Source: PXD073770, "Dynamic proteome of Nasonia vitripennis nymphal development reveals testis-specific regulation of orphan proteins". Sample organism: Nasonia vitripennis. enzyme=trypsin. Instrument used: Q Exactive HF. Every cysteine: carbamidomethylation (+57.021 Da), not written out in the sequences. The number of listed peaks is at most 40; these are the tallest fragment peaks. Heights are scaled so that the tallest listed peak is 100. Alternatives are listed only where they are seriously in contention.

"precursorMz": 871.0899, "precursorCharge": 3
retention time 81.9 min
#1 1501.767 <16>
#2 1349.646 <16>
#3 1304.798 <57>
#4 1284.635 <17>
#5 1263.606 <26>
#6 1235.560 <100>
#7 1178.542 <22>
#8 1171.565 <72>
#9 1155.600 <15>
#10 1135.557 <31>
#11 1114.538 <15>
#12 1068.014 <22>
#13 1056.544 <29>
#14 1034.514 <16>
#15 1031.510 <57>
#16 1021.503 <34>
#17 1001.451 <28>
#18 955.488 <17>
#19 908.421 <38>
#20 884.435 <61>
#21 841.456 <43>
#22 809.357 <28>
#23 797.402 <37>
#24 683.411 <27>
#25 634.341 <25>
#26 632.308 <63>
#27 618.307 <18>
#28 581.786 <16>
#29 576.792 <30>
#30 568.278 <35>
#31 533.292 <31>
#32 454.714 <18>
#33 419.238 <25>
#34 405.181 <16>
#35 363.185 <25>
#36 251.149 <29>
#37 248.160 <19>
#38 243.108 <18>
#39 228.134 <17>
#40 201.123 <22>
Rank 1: TPGTWEHVINQIGM(+15.99)FSYTGLSEK - almost certain, 99%
Mods: oxidation on M14
Formula: C117H175N29O37S
Share of listed intensity explained: 64%
Bond coverage: 13 of 22
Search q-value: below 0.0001
Species: Nasonia vitripennis
Observed mass: 2610.248 Da
Peak annotations: 1235.560 = y11+, 1171.565 = y11-CH4SO+, 632.308 = b11++, 884.435 = y8+, 1031.510 = y9+, 908.421 = b8+, 797.402 = y7+, 568.278 = b10++, 1021.503 = b9+, 533.292 = y5+, 1135.557 = b10+, 809.357 = b7+, 1263.606 = b11+, 634.341 = y6+, 363.185 = y3+, 1178.542 = y10+, 201.123 = int(LS), 243.108 = int(NQ), 454.714 = b8++, 228.134 = a3+, 405.181 = b7++, 1114.538 = y10-CH4SO+
Looks chimeric with: QLFAQVTNPPIDPFR (2+), giving 419.238 = y3+, 841.456 = y7+, 1056.544 = y9+, 1501.767 = y13+